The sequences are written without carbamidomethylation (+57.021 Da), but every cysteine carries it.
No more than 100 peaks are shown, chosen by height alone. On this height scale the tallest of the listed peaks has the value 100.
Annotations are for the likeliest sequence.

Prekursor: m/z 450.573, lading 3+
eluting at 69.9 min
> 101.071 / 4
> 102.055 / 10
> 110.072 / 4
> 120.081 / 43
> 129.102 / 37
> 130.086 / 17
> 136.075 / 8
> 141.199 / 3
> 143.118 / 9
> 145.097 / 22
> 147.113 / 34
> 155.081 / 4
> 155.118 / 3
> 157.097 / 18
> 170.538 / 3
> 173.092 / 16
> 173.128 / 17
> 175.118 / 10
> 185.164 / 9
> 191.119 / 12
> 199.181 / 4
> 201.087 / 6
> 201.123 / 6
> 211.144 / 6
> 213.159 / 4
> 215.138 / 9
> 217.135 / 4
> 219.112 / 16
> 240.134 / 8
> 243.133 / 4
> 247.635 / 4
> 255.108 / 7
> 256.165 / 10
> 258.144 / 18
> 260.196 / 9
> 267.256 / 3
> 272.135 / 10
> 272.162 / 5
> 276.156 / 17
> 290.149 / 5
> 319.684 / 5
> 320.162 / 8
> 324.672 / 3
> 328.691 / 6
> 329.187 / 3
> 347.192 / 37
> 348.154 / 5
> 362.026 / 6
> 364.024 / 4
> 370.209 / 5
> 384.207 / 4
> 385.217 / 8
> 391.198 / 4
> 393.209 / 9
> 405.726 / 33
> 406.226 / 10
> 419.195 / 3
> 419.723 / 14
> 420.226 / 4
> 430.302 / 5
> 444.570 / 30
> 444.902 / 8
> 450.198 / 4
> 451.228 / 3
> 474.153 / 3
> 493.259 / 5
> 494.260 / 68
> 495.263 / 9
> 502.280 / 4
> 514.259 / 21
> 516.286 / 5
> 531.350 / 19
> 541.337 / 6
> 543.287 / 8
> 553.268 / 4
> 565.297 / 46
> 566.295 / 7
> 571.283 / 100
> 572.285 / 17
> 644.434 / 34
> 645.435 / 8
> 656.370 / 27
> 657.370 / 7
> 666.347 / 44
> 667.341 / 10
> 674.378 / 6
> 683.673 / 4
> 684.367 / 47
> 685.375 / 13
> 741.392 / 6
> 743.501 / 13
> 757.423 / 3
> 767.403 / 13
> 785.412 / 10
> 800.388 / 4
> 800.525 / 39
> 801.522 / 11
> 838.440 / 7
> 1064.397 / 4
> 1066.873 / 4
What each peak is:
147.11 y1
276.16 y2
347.19 y3
494.26 y4
247.64 y4++
565.30 y5
666.35 y6
272.14 b2
385.22 b3
514.26 b4
571.28 b5
684.37 b6
785.41 b7
393.21 b7++
129.10 y1-H2O
130.09 y1-NH3
258.14 y2-H2O
324.67 y6-H2O++
255.11 b2-NH3
553.27 b5-H2O
667.34 b6-NH3
767.40 b7-H2O
384.21 b7-H2O++
838.44 b8-H2O
419.72 b8-H2O++
493.26 b9-H2O++
543.29 a5
656.37 a6
757.42 a7
444.57 precursor-H2O+++
145.10 int TA-CO
155.08 int TA-H2O
173.09 int TA
191.12 int AF-CO
201.09 int AE
215.14 int LT
219.11 int AF
243.13 int LE
272.16 int GLT
290.15 int AFA
320.16 int TAF
348.15 int FAE
391.20 int TAFA
419.20 int AFAE
102.06 imm(E)
120.08 imm(F)
420.23 b8-H2O++ isotope
444.90 precursor-H2O+++ isotope
495.26 y4 isotope
566.30 y5 isotope
572.29 b5 isotope
657.37 a6 isotope
685.38 b6 isotope
Likeliest peptide: DRLEGLTAFAEK (0.99)
Formula: C59H96N16O20
Calculated mass: 1348.6987 Da
Bond coverage: 10 of 11
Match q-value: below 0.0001
Measured neutral mass: 1348.697 Da

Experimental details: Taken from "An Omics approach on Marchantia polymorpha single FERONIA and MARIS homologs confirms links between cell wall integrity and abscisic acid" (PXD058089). Derived from Marchantia polymorpha. Conditions of this sample: run type: fraction series; material: thallus with rhizoids; pooled conditions: Tak-1, Tak-2, Mpfer-1, Mpmri-1; extract: strong cation exchange fractionation; fraction: SCX fraction 8. Peptides were produced with trypsin as the protease. Instrument used: Q Exactive Plus. Fragmentation used: HCD.